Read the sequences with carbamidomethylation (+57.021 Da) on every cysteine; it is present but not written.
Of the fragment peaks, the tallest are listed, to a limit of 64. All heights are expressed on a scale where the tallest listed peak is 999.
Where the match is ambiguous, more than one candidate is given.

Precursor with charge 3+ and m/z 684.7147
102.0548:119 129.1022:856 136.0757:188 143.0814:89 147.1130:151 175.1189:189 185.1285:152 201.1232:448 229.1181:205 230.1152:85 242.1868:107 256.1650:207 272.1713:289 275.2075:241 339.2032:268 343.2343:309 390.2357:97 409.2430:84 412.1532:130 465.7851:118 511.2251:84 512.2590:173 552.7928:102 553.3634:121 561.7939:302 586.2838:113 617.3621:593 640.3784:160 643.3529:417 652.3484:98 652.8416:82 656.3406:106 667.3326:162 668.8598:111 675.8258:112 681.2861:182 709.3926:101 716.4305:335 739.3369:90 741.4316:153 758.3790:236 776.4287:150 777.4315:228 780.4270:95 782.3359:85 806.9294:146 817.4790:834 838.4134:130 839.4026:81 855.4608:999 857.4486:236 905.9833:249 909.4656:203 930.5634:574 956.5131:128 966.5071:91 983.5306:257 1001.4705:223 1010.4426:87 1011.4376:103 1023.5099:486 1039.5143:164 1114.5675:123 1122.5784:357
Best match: KITPPGDAENVLTVGAVDKK, probability 0.99
PTMs: none
Mass error: -1.9 ppm
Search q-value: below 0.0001
Measured neutral mass: 2051.122 Da
Stretches of unproven order: K1-I2, P5-D7, G15-V17
Identified fragments:
ion	m/z
y1	147.11
y2	275.21
y3	390.24
y6	617.36
y7	716.43
y8	817.48
y8++	409.24
y9	930.56
y9++	465.79
y16++	806.93
y17++	855.46
y18++	905.98
b2	242.19
b3	343.23
b7	709.39
b8	780.43
b9	909.47
b10	1023.51
b10++	512.26
b11	1122.58
b11++	561.79
b13++	668.86
y1-H2O	129.10
b11-H2O++	552.79
int. TV	201.12
Imm-E	102.05

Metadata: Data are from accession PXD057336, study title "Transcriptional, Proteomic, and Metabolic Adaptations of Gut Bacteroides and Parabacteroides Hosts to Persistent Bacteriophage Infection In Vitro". Digestion protease: trypsin. Setup: Orbitrap Exploris 480, HCD.